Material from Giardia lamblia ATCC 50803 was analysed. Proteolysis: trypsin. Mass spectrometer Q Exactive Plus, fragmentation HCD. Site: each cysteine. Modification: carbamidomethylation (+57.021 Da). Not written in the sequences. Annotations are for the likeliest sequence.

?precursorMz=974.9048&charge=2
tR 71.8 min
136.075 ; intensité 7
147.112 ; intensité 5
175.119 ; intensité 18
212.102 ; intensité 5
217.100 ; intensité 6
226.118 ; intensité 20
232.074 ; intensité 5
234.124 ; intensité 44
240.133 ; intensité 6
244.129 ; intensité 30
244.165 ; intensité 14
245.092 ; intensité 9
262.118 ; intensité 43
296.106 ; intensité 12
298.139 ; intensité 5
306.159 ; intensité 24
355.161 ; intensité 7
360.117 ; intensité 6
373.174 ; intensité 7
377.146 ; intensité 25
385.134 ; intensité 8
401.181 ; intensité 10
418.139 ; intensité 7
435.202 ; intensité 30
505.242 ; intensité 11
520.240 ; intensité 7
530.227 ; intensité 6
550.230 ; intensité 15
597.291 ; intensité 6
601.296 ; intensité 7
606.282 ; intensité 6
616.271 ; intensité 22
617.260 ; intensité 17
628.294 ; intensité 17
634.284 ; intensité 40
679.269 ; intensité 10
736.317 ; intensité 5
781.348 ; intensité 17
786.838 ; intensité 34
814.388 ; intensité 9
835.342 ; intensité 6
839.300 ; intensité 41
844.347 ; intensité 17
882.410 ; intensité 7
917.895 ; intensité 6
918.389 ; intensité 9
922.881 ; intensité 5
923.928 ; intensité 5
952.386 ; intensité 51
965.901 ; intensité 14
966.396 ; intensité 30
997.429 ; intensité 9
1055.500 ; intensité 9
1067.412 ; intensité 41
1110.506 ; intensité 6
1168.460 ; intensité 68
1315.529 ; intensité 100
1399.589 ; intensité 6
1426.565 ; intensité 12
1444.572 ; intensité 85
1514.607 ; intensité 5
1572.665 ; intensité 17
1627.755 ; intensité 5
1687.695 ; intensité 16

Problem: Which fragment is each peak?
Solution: [(175.119, "y1 +R"), (306.159, "y2 +M"), (435.202, "y3 +E"), (550.230, "y4 +D"), (679.269, "y5 +E"), (839.300, "y6 +C"), (952.386, "y7 +I"), (1067.412, "y8 +D"), (1168.460, "y9 +T"), (1315.529, "y10 +F"), (1444.572, "y11 +E"), (1572.665, "y12 +K"), (786.838, "y12++"), (1687.695, "y13 +D"), (844.347, "y13++"), (262.118, "b2 +NF"), (377.146, "b3 +D"), (505.242, "b4 +K"), (634.284, "b5 +E"), (781.348, "b6 +F"), (997.429, "b8 +TD"), (1110.506, "b9 +I"), (1399.589, "b11 +CE"), (1514.607, "b12 +D"), (1426.565, "y11-H2O"), (835.342, "y13-H2O++"), (245.092, "b2-NH3"), (360.117, "b3-NH3"), (616.271, "b5-H2O"), (617.260, "b5-NH3"), (234.124, "a2"), (965.901, "precursor-H2O++"), (966.396, "precursor-NH3++"), (244.129, "internal DK"), (355.161, "internal DKE-H2O"), (373.174, "internal DKE"), (520.240, "internal FDKE")]

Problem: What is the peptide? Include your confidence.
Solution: NFDKEFTDICEDEMR
Chance of being right: 99%

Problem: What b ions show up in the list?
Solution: b2, b3, b4, b5, b6, b8, b9, b11 and b12.

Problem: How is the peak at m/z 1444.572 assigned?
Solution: Assignment for m/z 1444.572: y11, i.e. the last 11 residues (EFTDICEDEMR), charge 1+.

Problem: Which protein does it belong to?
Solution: NADH oxidase (GL50803_0033769, A0A644EYY1, Giardia intestinalis), residues 189 to 203.

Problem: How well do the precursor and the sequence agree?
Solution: -1.5 ppm, based on a calculated m/z of 974.9062.